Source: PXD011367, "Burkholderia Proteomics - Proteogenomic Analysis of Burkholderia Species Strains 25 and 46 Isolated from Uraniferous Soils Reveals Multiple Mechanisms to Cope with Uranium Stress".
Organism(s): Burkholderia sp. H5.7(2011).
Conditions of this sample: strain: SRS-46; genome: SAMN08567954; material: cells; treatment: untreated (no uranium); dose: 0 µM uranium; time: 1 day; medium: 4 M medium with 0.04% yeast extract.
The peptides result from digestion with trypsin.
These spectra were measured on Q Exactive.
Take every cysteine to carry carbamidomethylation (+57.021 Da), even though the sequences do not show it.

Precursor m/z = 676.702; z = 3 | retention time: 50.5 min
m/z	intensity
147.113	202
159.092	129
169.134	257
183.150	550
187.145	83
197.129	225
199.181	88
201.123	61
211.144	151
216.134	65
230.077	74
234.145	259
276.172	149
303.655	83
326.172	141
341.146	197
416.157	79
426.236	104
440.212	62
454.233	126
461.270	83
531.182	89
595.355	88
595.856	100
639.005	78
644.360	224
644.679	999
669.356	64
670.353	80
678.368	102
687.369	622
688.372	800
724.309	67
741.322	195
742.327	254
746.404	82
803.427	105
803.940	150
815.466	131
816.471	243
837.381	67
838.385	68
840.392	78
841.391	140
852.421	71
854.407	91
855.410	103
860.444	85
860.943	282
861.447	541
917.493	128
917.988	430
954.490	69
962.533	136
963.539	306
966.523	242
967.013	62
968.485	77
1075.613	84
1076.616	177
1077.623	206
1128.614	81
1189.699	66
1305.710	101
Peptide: VPLDNWDILFKPENISK
Estimated confidence: 50%
Alternatives: VPLDNWDILFKPENLSK, probability 50%
The sequence fits with Ile and with Leu.
Explained peaks (first sequence): y1 147.113, Imm-W 159.092, a2 169.134, b2 197.129, y2-H2O 216.134, y2 234.145, int(PLD) 326.172, int(PEN) 341.146, int(DNW) 416.157, int(PLDN) 440.212, int(PENI) 454.233, y4 461.270, int(DNWD) 531.182, y6-H2O 669.356, y6 687.369, int(PLDNWD) 741.322, y7 815.466, b7 840.392, y8 962.533, y9 1075.613